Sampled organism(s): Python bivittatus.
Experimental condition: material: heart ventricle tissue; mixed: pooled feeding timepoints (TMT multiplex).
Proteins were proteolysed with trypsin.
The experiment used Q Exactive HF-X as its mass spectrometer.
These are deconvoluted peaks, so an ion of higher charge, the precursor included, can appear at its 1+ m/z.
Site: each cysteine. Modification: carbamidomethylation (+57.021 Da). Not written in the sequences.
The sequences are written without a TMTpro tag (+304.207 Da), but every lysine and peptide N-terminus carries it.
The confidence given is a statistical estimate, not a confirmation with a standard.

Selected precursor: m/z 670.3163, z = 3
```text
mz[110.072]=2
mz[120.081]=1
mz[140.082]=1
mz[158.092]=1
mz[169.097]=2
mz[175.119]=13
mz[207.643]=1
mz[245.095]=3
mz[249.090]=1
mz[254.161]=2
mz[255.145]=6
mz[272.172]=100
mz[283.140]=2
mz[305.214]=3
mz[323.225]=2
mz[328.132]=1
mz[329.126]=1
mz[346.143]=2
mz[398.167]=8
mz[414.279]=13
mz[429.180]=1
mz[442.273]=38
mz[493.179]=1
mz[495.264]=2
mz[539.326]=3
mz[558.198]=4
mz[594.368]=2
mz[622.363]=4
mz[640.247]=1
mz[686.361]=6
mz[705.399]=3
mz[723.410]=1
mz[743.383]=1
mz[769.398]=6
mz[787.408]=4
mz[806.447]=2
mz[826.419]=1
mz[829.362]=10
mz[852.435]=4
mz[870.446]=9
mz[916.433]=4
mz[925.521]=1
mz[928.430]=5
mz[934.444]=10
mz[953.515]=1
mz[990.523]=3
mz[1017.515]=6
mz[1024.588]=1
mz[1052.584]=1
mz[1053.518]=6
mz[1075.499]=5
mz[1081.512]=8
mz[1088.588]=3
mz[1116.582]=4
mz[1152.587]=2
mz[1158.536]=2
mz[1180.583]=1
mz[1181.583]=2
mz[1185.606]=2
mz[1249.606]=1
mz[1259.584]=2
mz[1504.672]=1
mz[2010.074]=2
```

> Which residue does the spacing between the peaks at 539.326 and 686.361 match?
The distance between the peaks is 147.035, which fits the residue mass of methionine (M) with oxidation, 147.035.

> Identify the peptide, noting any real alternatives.
HPM[+15.9949]TM[+15.9949]FVCPANDPR
Certainty: firm

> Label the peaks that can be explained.
| m/z | ion |
|---|---|
| 272.172 | y(2) |
| 442.273 | b(1) |
| 175.119 | y(1) |
| 414.279 | a(1) |
| 829.362 | y(7) |
| 934.444 | b(5) |
| 870.446 | b(5)-CH4SO |
| 1081.512 | b(6) |
| 398.167 | internal PAND |
| 1017.515 | b(6)-CH4SO |
| 1053.518 | a(6) |
| 769.398 | b(4)-H2O |
| 686.361 | b(3) |
| 255.145 | y(2)-NH3 |
| 928.430 | y(8) |
| 1075.499 | y(9) |
| 916.433 | b(5)-H2O |
| 787.408 | b(4) |
| 1116.582 | b(7)-CH4SO |
| 622.363 | b(3)-CH4SO |
| 539.326 | b(2) |
| 305.214 | intact tag |
| 245.095 | internal PM[+15.9949] |
| 254.161 | y(2)-H2O |
| 1259.584 | y(11)-CH4SO |
| 1152.587 | a(7) |
| 110.072 | H immonium |
| 346.143 | internal PM[+15.9949]T |
| 169.097 | internal PA |
| 1158.536 | y(10)-CH4SO |
| 283.140 | internal PAN |
| 329.126 | internal CPA |
| 158.092 | y(1)-NH3 |
| 249.090 | internal M[+15.9949]T |
| 723.410 | b(4)-CH4SO |
| 328.132 | internal PM[+15.9949]T-H2O |
| 1180.583 | b(7) |
| 120.081 | F immonium |
| 493.179 | internal PM[+15.9949]TM[+15.9949] |
| 640.247 | internal PM[+15.9949]TM[+15.9949]F |